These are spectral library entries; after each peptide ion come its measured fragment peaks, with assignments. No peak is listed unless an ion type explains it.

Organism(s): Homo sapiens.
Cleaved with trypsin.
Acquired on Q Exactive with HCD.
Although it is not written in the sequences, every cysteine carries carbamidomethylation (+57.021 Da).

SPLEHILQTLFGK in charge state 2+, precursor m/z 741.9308
- (110.072 0.21) = immonium H
- (120.082 1.00) = immonium F
- (130.087 0.15) = y1-NH3
- (157.098 0.21) = a2
- (185.092 0.16) = b2
- (186.125 0.13) = y2-H2O
- (204.136 0.47) = y2
- (280.166 0.16) = b3-H2O
- (298.177 0.15) = b3
- (351.209 0.38) = y3
- (501.280 0.11) = b9-H2O(2+)
- (528.820 0.14) = y9(2+)
- (536.282 0.12) = a5
- (546.274 0.10) = b5-H2O
- (564.282 0.17) = b5
- (565.331 0.12) = y5
- (677.373 0.28) = b6
- (693.380 0.11) = y6
- (698.402 0.21) = y12(2+)
- (733.402 0.12) = prec-NH3(2+)
- (790.432 0.14) = b7
- (806.476 0.29) = y7
- (918.494 0.13) = b8
- (1001.523 0.15) = b9-H2O
- (1019.542 0.17) = b9
- (1185.644 0.17) = y10
- (1298.725 0.10) = y11
Confidence: near certain, 99%

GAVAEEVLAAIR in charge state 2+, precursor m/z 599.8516
- (84.045 0.06) = immonium E-H2O
- (86.097 1.00) = immonium L/I
- (101.072 0.05) = a2
- (102.056 0.06) = immonium E
- (129.068 0.04) = b2
- (175.121 0.13) = y1
- (228.138 0.14) = b3
- (271.180 0.03) = y2-NH3
- (288.206 0.02) = y2
- (299.175 0.03) = b4
- (359.248 0.02) = y3
- (543.368 0.07) = y5
- (642.435 0.09) = y6
- (771.483 0.12) = y7
- (900.516 0.12) = y8
- (971.566 0.16) = y9
Confidence: near certain, 99%

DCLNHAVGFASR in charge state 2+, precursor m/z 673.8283
- (110.073 0.92) = immonium H
- (175.121 0.79) = y1
- (276.068 0.63) = b2
- (414.216 0.20) = y8-NH3(2+)
- (422.731 0.24) = y8(2+)
- (537.286 0.59) = y5
- (612.263 0.23) = a5
- (616.313 0.40) = y11(2+)
- (636.358 0.73) = y6
- (640.261 0.26) = b5
- (707.392 1.00) = y7
- (711.296 0.26) = b6
- (810.373 0.24) = b7
- (844.455 0.61) = y8
- (941.479 0.18) = y9-NH3
- (958.500 0.48) = y9
Confidence: near certain, 99%